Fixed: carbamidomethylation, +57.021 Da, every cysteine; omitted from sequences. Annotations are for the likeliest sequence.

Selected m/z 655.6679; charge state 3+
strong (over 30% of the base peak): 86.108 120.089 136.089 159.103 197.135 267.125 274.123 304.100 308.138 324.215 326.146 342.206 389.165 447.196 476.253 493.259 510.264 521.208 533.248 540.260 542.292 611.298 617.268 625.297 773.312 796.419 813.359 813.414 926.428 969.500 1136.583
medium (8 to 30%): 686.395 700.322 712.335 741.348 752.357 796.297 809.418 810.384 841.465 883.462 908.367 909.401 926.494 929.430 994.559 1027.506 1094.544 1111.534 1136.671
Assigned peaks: y4 510.26 | y5 625.30 | y7 813.36 | y10 1136.58 | b6-18 712.34
Candidate: ELDCIVVPILGMDTSFR
Conf.: 0.90
Formula: C86H141N21O27S2
Mass error: +3.6 ppm
Intensity explained: 14%
Bond coverage: 4 of 16
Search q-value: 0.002
Precursor neutral mass: 1963.982 Da

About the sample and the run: Sample details: organism: Helicobacter pylori. The proteins were cleaved with trypsin.